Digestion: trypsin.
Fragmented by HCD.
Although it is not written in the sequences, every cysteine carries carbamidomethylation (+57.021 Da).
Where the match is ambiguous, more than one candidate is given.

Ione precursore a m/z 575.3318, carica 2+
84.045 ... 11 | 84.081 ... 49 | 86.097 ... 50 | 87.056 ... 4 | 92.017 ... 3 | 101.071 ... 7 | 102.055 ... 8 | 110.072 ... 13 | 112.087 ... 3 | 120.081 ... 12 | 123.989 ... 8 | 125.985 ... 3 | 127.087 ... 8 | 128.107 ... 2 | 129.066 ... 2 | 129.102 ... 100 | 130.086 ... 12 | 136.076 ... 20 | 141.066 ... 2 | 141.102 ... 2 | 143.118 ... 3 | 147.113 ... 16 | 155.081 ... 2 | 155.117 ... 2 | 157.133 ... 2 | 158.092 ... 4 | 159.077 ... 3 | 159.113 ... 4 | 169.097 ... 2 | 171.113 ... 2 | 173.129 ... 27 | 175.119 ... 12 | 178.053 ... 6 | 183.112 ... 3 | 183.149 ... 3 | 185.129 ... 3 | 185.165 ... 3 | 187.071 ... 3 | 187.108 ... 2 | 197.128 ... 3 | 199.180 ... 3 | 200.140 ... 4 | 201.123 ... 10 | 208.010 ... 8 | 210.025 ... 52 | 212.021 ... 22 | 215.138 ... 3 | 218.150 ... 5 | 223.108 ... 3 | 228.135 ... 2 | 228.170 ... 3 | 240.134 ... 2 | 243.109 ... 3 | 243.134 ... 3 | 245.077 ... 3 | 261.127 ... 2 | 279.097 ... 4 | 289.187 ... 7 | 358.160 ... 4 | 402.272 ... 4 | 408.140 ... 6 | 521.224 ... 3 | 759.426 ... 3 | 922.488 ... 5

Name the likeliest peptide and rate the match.
1) VKYDELLAAK | near certain

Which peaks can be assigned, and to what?
immonium E-H2O = 84.05, immonium K-NH3 = 84.08, immonium L/I = 86.10, immonium E = 102.06, y1-H2O = 129.10, y1-NH3 = 130.09, immonium Y = 136.08, y1 = 147.11, y2-H2O = 200.14, y2-NH3 = 201.12, y2 = 218.15, b2 = 228.17, y3 = 289.19, int. DEL = 358.16, y4 = 402.27, int. YDE = 408.14, int. YDEL = 521.22, y7 = 759.43, y8 = 922.49